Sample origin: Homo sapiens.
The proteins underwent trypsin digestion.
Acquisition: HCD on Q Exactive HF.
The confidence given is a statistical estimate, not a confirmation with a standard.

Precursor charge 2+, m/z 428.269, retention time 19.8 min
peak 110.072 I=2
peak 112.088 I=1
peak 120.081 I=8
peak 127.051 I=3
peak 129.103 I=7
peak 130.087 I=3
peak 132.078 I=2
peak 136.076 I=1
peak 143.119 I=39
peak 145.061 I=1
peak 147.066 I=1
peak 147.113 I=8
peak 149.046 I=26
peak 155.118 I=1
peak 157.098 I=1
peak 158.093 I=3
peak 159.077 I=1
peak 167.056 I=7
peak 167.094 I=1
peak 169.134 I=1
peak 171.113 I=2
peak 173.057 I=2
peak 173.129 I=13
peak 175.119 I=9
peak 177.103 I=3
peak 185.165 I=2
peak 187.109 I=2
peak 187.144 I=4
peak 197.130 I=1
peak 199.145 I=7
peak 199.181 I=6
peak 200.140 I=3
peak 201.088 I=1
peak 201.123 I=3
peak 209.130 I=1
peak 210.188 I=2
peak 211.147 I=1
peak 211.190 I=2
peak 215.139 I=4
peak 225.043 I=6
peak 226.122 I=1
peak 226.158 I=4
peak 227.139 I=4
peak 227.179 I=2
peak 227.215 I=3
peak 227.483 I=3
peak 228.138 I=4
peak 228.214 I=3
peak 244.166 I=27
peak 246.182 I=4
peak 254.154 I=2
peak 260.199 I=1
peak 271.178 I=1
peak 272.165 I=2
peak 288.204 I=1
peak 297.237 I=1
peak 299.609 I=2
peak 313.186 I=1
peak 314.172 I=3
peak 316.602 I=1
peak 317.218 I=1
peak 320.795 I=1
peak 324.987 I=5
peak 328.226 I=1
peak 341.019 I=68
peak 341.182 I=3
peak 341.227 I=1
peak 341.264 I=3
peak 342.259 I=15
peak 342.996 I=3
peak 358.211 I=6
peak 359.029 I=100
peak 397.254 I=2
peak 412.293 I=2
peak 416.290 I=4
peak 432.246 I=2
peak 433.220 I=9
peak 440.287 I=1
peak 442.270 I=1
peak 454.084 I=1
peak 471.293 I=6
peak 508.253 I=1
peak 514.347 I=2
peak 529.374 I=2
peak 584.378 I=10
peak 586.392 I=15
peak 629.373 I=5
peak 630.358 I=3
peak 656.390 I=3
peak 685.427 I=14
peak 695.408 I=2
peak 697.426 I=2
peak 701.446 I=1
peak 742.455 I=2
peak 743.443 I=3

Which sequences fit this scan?
(+57.02)-LTLLNPK - 90%

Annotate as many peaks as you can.
  143.119 a1
  244.166 y2
  685.427 y6
  584.378 y5
  147.113 y1
  129.103 y1-H2O
  358.211 y3
  471.293 y4
  227.139 y2-NH3
  130.087 y1-NH3
  341.182 y3-NH3
  254.154 b2-H2O
  272.165 b2
  171.113 b1
  328.226 TLL internal
  442.270 TLLN internal

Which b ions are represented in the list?
b1 and b2.

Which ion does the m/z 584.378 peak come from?
At m/z 584.378 the ion is y5, which denotes the last 5 residues (LLNPK), charge 1+.

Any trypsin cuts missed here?
None present.